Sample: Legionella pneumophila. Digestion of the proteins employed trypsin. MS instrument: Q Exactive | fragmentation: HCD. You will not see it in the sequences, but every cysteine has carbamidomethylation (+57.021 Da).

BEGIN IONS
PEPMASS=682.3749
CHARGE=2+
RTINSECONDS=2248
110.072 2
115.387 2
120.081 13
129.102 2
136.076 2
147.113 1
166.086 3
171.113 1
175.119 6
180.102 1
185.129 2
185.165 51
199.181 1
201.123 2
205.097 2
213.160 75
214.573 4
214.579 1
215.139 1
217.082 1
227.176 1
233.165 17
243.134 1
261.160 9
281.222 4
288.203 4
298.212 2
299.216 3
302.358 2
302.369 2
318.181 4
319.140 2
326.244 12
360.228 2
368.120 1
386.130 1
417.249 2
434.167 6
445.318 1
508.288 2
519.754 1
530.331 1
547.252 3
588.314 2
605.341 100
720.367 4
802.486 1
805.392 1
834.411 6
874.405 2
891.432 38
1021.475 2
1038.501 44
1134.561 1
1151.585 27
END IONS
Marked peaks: 175.119 y1 +R | 288.203 y2 +I | 508.288 y4 +GY | 605.341 y5 +P | 720.367 y6 +D | 834.411 y7 +N | 891.432 y8 +G | 1038.501 y9 +F | 519.754 y9²⁺ | 1151.585 y10 +I | 213.160 b2 +IV | 326.244 b3 +I | 530.331 b5 +FG | 588.314 y5-NH3 | 874.405 y8-NH3 | 1021.475 y9-NH3 | 1134.561 y10-NH3 | 185.165 a2 | 205.097 FG internal | 233.165 IF-CO internal | 261.160 IF internal | 318.181 IFG internal | 319.140 FGN internal | 360.228 VIF internal | 417.249 VIFG internal | 434.167 FGND internal | 120.081 imm. F | 136.076 imm. Y
Peptide call: IVIFGNDPGYIR
Reliability: 99%
Other possibilities: none
Elemental formula: C64H98N16O17
Share of listed intensity explained: 90%
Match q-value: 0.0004
Observed mass: 1362.735 Da